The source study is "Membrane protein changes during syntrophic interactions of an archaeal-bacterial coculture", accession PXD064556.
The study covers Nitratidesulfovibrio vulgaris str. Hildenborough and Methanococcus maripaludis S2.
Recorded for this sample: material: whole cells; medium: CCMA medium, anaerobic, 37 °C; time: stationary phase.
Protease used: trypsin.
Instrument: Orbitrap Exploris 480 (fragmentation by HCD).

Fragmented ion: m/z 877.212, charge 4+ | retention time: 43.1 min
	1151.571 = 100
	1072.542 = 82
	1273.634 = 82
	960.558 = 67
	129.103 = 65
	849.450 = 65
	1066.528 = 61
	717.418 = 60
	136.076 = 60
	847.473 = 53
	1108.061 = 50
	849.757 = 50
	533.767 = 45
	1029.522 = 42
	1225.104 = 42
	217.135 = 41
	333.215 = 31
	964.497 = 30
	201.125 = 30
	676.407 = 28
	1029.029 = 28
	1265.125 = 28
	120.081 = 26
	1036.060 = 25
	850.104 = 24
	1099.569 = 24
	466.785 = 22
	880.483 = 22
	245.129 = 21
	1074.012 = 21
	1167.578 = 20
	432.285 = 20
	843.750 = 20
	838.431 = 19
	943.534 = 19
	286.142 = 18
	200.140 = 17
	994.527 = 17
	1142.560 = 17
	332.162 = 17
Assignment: AKTLYVGNLPFSASEDDVRSLFTNYGEVVSVK 99%
PTMs: none
Monoisotopic mass: 3504.7777 Da
Share of listed intensity explained: 70%
Bonds covered: 14 of 31
Protein match: RNA-binding protein (DVU_2215, Q729Y2)
Position in protein: 2-33
Measured neutral mass: 3504.819 Da
Residues whose order the peaks leave open: A1-K2, T3-V6, G7-N8, S14-E15, D16-T23, G26-V28, S30-K32
Ions assigned:
	1151.571 = 100 (y21++)
	1072.542 = 82 (y19++)
	1273.634 = 82 (y23++)
	960.558 = 67 (b9)
	129.103 = 65 (y1-H2O)
	849.450 = 65 (none)
	1066.528 = 61 (none)
	717.418 = 60 (y7)
	136.076 = 60 (imm(Y))
	847.473 = 53 (b8)
	1108.061 = 50 (y20++)
	849.757 = 50 (none)
	533.767 = 45 (none)
	1029.522 = 42 (none)
	1225.104 = 42 (y22++)
	217.135 = 41 (int(PF-CO))
	333.215 = 31 (y3)
	964.497 = 30 (y17++)
	201.125 = 30 (int(SL))
	676.407 = 28 (b6)
	1029.029 = 28 (none)
	1265.125 = 28 (y23-NH3++)
	120.081 = 26 (imm(F))
	1036.060 = 25 (none)
	850.104 = 24 (none)
	1099.569 = 24 (none)
	466.785 = 22 (none)
	880.483 = 22 (y8)
	245.129 = 21 (int(PF))
	1074.012 = 21 (none)
	1167.578 = 20 (none)
	432.285 = 20 (y4)
	843.750 = 20 (none)
	838.431 = 19 (b16-H2O++)
	943.534 = 19 (b9-NH3)
	286.142 = 18 (int(GEV))
	200.140 = 17 (b2)
	994.527 = 17 (y9)
	1142.560 = 17 (y21-H2O++)
	332.162 = 17 (int(PFS))